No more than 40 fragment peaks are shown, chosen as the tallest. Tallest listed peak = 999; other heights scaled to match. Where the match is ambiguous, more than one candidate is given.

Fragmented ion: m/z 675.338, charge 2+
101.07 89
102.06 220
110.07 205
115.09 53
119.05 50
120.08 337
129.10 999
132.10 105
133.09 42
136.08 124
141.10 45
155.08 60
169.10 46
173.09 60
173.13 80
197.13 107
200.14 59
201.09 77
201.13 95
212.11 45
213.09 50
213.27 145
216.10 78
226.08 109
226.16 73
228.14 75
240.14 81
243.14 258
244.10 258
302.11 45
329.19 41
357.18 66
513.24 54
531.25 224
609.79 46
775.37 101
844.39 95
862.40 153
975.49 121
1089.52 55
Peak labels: y1 +L 132.10, b3 +KEA 329.19, b5 +SD 531.25, b7 +PF 775.37, b8 +S 862.40, b9 +L 975.49, b10 +N 1089.52, b11²⁺ +E 609.79, y2-H2O 243.14, y3-H2O 357.18, b2-H2O 240.14, b5-H2O 513.24, b8-H2O 844.39, immonium E 102.06, immonium F 120.08
Best match: KEASDPFSLNEL
Estimated probability: 99%
Mods: none; Elemental formula: C59H92N14O22; Cleavages seen: 7 of 11; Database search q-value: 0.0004; Source protein: Condensin-2 complex subunit G2 (NCAPG2, Q86XI2); Protein positions: 27-38; Taxon: Homo sapiens; Order taken from the database: K1-A3, S4-D5, P6-F7

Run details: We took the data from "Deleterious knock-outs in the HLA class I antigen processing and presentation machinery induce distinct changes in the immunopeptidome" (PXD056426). Derived from Homo sapiens. Sample conditions: strain: HAP1; material: cultured cells; extract: HLA class I immunopeptides (W6/32 immunoprecipitation). Keep in mind that nobody digested this sample with a protease before measuring it. Instrument = Q Exactive HF; fragmentation = HCD.